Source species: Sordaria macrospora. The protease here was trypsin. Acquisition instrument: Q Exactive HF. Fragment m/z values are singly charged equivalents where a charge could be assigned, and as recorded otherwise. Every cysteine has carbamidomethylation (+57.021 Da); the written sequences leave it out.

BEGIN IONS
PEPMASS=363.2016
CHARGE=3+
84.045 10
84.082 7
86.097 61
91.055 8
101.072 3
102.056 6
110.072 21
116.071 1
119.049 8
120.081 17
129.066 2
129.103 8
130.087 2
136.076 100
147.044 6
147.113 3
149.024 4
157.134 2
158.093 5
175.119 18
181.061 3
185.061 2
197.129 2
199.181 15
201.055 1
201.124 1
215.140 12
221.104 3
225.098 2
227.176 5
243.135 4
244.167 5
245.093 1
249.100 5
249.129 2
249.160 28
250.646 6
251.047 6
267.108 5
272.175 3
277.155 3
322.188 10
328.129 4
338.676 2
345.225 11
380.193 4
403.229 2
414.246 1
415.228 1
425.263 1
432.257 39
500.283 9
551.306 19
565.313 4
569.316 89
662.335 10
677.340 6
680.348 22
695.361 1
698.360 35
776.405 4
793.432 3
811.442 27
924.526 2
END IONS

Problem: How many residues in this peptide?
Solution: It contains 9 residues.

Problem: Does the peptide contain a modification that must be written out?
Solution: Nope.

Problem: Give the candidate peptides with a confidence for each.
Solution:
* YILEHSGIR (99%)

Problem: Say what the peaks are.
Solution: 84.045: E-H2O immonium | 86.097: L/I immonium | 102.056: E immonium | 110.072: H immonium | 136.076: Y immonium | 158.093: y1-NH3 | 175.119: y1 | 199.181: int. IL-CO | 215.140: int. LE-CO | 225.098: int. HS | 227.176: int. IL | 243.135: int. LE | 249.100: int. EH-H2O | 249.160: a2 | 267.108: int. EH | 277.155: b2 | 345.225: y3 | 380.193: int. LEH | 414.246: y4-H2O | 415.228: y4-NH3 | 432.257: y4 | 551.306: y5-H2O | 569.316: y5 | 680.348: y6-H2O | 698.360: y6 | 793.432: y7-H2O | 811.442: y7 | 924.526: y8

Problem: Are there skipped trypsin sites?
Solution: No missed cleavages.